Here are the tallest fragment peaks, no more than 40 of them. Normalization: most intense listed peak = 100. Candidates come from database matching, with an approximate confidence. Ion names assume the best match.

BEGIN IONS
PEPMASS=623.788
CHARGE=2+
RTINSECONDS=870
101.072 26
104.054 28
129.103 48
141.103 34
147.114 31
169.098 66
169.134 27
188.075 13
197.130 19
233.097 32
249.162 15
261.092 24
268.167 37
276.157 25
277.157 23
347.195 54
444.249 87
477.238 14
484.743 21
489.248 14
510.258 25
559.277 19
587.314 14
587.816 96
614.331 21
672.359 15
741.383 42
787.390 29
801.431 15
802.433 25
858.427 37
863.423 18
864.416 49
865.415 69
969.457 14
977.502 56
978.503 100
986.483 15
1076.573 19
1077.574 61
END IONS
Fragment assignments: 101.07 [immonium Q]; 104.05 [immonium M]; 129.10 [y1-H2O]; 147.11 [y1]; 233.10 [a2]; 261.09 [b2]; 276.16 [y2]; 347.20 [y3]; 444.25 [y4]; 484.74 [y9-H2O^2]; 559.28 [y5]; 672.36 [y6]; 787.39 [y7]; 858.43 [y8]; 969.46 [y9-NH3]; 986.48 [y9]
Likeliest peptide: MEQADLDPAEK [very high]
PTMs: none
Formula: C51H83N13O21S
Protein: Protein TolQ (C3Y92_14125, A0A4P6HNF4)
Neutral mass: 1245.561 Da

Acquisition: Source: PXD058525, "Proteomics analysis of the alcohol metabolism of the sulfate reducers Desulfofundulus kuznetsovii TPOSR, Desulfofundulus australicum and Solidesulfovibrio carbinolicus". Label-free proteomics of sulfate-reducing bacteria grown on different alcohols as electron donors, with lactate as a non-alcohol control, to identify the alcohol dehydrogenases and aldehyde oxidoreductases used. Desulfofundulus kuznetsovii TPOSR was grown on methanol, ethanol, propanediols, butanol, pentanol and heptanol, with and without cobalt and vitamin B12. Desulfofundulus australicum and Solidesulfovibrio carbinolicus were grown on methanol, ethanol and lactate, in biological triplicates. The sample: material: cells; genotype: wild type; treatment: electron donor: ethanol; dose: 20 mM; medium: sulfate basal medium with cobalt and vitamin B12; time: mid-exponential phase. Enzyme: trypsin. Acquired on Orbitrap Exploris 480 with HCD.